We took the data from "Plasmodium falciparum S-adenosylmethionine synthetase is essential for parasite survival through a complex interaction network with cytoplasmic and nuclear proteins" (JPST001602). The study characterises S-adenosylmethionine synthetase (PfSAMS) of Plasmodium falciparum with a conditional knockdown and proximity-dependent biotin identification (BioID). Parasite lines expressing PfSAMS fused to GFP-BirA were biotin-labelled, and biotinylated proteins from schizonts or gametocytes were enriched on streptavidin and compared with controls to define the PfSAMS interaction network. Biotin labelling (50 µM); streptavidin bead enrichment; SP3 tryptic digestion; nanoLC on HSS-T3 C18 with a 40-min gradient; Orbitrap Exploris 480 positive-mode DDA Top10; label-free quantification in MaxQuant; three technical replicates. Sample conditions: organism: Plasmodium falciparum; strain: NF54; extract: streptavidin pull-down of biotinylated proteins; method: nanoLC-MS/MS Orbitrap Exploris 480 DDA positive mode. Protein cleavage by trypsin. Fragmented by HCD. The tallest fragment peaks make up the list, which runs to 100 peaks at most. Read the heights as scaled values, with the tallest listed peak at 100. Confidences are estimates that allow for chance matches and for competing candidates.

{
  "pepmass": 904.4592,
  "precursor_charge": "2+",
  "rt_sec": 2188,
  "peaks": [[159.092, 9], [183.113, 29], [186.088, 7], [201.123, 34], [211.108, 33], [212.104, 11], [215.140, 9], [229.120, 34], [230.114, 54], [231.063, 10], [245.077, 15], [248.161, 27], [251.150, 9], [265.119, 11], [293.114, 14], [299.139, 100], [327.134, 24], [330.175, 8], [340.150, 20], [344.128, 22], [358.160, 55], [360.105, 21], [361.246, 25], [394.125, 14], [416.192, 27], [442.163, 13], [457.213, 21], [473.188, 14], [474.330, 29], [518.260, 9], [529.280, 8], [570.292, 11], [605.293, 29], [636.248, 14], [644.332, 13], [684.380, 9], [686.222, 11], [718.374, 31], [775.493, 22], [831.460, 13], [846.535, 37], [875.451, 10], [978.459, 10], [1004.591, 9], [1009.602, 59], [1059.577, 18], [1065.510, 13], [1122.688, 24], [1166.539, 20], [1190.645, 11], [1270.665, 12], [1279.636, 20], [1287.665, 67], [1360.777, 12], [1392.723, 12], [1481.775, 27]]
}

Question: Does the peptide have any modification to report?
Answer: No, there is none to report.

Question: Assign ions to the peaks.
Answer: 248.16: y2 +TK, 361.25: y3 +L, 474.33: y4 +I, 775.49: y7 +STI, 846.54: y8 +A, 1009.60: y9 +Y, 1122.69: y10 +L, 1481.78: y13 +DDE, 327.13: b2 +YY, 442.16: b3 +D, 686.22: b5 +DE, 299.14: a2, 340.15: internal-DEL-H2O, 358.16: internal-DEL, 360.11: internal-DDE, 394.13: internal-YDD, 473.19: internal-DDEL

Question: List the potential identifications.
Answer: YYDDELYASTIILTK
Assignment confidence: 99%

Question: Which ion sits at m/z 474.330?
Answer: The signal at m/z 474.330 corresponds to y4, namely the last 4 residues (ILTK), charge 1+.

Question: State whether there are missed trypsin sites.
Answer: There are none.

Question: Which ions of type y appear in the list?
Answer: y2, y3, y4, y7, y8, y9, y10 and y13.

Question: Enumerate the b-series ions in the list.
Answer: b2, b3 and b5.